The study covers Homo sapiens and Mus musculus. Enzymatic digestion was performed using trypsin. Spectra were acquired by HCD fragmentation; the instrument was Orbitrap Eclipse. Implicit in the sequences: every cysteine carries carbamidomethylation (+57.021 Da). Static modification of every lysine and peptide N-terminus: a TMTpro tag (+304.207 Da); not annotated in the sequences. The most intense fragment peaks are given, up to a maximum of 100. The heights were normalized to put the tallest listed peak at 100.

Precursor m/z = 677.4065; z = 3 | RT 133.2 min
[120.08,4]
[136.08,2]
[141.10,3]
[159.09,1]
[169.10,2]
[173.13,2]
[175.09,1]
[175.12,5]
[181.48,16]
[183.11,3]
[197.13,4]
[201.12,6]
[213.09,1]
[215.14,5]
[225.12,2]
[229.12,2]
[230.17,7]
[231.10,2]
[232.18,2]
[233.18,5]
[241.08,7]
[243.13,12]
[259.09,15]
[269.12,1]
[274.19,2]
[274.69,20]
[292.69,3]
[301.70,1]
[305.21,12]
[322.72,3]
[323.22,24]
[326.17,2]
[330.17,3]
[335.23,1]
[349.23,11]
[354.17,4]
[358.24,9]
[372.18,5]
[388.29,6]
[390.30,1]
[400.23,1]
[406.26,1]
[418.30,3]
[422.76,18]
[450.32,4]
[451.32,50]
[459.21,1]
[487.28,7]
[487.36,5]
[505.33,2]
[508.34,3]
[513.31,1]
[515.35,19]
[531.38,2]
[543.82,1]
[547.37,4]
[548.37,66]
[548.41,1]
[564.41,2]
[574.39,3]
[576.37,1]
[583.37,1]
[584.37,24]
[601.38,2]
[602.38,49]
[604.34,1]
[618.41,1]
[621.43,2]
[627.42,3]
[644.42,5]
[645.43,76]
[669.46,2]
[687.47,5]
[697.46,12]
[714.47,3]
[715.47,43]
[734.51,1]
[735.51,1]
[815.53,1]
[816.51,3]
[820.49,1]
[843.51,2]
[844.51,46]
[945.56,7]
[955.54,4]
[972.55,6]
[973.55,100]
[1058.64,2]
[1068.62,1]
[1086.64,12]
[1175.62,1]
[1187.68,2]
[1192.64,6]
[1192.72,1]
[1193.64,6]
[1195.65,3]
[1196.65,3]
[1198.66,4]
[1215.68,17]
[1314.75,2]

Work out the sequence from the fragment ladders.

Charge 3+ and m/z 677.4065 put the neutral mass of the precursor at 2029.198 Da.

The y ions, taken from the C-terminus, build up from water plus a proton (19.018):
y1 451.32: +432.30 = K(+304.21)
y2 548.37: +97.05 = P
y3 645.43: +97.06 = P
y5 815.53: +170.10 = maybe A + V, or G + L/I; order not shown
Final y -> MH+: 1214.67 = an unresolved gap

Reading the b ions from the N-terminus, with a proton (1.007) as the start:
b2 515.35: +514.34 = maybe L/I + P, after taking off the terminal +304.21; order not shown
b3 602.38: +87.03 = S
b4 715.47: +113.09 = L/I
b5 844.51: +129.04 = E
b6 973.55: +129.04 = E
b7 1086.64: +113.09 = L/I
b8 1215.68: +129.04 = E
b9 1314.75: +99.07 = V

b 1314.75 plus y 645.43 differs from the neutral mass plus two protons by 71.03 = A

These steps get as far as [gap 514.34]SLEELEVAPPK, leaving the gaps open. L = Leu or Ile.

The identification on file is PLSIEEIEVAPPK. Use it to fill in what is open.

[TMTpro]-PL weighs 514.344, for the gap of 514.34.
Calculated mass 2029.196 Da; observed 2029.198 Da.

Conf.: 98%
Identified fragments: y(1) 451.32, y(2) 548.37, y(2) 2+ 274.69, y(3) 645.43, y(3) 2+ 323.22, y(5) 815.53, b(2) 515.35, b(3) 602.38, b(4) 715.47, b(5) 844.51, b(6) 973.55, b(7) 1086.64, b(8) 1215.68, b(9) 1314.75, y(3)-H2O 627.42, b(3)-H2O 584.37, b(4)-H2O 697.46, b(6)-H2O 955.54, b(7)-H2O 1068.62, a(2) 487.36, a(3) 574.39, a(4) 687.47, a(5) 816.51, a(6) 945.56, a(7) 1058.64, a(8) 1187.68, AP-CO internal 141.10, AP internal 169.10, LS-CO internal 173.13, LS-H2O internal 183.11, LS internal 201.12, IE-CO internal 215.14, IE-H2O internal 225.12, EV internal 229.12, EE-CO internal 231.10, EE-H2O internal 241.08, IE internal 243.13, EE internal 259.09, SIE internal 330.17, IEE-H2O internal 354.17, IEE internal 372.18, SIEE internal 459.21, cleaved tag 305.21